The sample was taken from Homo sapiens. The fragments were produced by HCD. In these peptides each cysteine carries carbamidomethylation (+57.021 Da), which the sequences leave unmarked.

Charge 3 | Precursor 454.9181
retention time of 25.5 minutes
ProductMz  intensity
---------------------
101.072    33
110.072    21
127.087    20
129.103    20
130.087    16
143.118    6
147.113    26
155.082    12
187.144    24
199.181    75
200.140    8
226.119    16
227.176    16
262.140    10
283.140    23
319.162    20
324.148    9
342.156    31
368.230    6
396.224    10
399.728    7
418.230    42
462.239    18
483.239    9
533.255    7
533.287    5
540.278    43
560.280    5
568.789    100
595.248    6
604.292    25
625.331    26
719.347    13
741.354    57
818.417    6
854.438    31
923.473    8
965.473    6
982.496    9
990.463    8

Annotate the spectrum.
101.072 -> imm(Q), 110.072 -> imm(H), 127.087 -> internal GP-CO, 129.103 -> y1-H2O, 130.087 -> y1-NH3, 147.113 -> y1, 155.082 -> internal GP, 199.181 -> a2, 226.119 -> internal PQ, 227.176 -> b2, 262.140 -> y2, 283.140 -> internal GPQ, 319.162 -> y3, 396.224 -> internal LGPQ, 418.230 -> y4, 483.239 -> y9-NH3++, 533.255 -> y5, 540.278 -> y10++, 560.280 -> y11-NH3++, 568.789 -> y11++, 604.292 -> y6, 625.331 -> y12++, 741.354 -> y7, 854.438 -> y8, 965.473 -> y9-NH3, 982.496 -> y9

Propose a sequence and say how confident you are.
- ILGPQLHADVGDK [near certain]

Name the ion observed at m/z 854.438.
The peak at m/z 854.438 belongs to y8, i.e. the last 8 residues (LHADVGDK), charge 1+.

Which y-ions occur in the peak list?
y1, y2, y3, y4, y5, y6, y7, y8, y9, y10, y11 and y12.